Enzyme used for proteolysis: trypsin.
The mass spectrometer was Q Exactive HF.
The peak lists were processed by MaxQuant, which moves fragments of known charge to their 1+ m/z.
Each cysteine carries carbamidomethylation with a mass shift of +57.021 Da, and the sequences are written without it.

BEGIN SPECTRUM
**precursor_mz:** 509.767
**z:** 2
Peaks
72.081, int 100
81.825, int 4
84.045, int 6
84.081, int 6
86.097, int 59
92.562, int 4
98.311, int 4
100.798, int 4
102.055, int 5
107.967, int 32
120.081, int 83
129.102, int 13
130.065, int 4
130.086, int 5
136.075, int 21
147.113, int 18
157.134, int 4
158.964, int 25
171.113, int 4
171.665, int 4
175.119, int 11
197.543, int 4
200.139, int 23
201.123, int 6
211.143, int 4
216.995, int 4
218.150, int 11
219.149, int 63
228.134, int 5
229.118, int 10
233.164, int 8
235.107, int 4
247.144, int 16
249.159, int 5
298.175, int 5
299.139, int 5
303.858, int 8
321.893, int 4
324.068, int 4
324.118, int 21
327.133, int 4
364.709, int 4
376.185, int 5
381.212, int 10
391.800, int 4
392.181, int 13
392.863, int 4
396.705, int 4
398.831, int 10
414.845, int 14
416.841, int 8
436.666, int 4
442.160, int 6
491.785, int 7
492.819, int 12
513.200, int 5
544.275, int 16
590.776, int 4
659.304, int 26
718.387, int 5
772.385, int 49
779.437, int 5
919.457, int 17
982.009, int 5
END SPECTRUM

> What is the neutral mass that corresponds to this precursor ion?
Using (m/z − 1.00728) × 2, the mass is 1017.519 Da.

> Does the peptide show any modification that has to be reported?
None.

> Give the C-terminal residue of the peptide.
Lysine, written K.

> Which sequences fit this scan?
#1 VFLDYYAK: 99%

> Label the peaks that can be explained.
147.113,y1
218.150,y2
381.212,y3
544.275,y4
659.304,y5
772.385,y6
919.457,y7
247.144,b2
129.102,y1-H2O
130.086,y1-NH3
200.139,y2-H2O
201.123,y2-NH3
219.149,a2
229.118,LD internal
235.107,YA internal
299.139,YY-CO internal
327.133,YY internal
376.185,FLD internal
392.181,LDY internal
442.160,DYY internal
513.200,DYYA internal
72.081,imm V
84.081,imm K-NH3
86.097,imm L/I
120.081,imm F
136.075,imm Y

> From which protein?
Uncharacterized protein (NVIE_021390, A0A060HMQ2), residues 337 to 344.

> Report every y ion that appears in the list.
y1, y2, y3, y4, y5, y6 and y7.

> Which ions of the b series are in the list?
b2.

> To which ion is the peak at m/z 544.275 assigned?
The m/z 544.275 peak is y4, meaning the last 4 residues (YYAK), charge 1+.